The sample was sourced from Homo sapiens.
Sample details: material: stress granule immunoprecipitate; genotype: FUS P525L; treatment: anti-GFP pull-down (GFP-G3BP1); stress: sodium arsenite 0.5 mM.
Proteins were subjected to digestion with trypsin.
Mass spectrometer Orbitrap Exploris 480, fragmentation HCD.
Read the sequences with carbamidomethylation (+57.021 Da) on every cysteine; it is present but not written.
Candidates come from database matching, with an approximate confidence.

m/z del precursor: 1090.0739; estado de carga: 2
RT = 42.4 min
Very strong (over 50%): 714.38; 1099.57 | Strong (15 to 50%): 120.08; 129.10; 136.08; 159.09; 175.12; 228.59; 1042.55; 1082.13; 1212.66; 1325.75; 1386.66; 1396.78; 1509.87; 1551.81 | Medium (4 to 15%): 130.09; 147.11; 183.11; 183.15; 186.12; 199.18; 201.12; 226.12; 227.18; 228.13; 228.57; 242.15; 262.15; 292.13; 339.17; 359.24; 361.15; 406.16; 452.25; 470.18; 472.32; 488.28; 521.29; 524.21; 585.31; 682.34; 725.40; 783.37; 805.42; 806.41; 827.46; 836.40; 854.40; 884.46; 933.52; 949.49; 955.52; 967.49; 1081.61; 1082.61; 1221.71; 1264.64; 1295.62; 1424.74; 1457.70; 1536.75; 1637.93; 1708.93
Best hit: SGSFYQLALLGSQIPEEALR
Confidence: 0.98
Not ruled out: -
Modifications: none
Theoretical neutral mass: 2178.1321 Da
Share of listed intensity explained: 58%
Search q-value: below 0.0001
Taxon: Homo sapiens
Neutral mass: 2178.133 Da
Ions assigned: 1099.57 = y10+, 714.38 = y6+, 1212.66 = y11+, 1396.78 = y13+, 1325.75 = y12+, 175.12 = y1+, 120.08 = imm(F), 136.08 = imm(Y), 1509.87 = y14+, 1042.55 = y9+, 854.40 = b8+, 967.49 = b9+, 199.18 = int(LL-CO), 827.46 = y7+, 1637.93 = y15+, 242.15 = int(QL), 955.52 = y8+, 488.28 = y4+, 361.15 = b4-H2O+, 292.13 = int(YQ), 783.37 = b7+, 227.18 = int(LL), 836.40 = b8-H2O+, 949.49 = b9-H2O+, 359.24 = y3+, 524.21 = b5-H2O+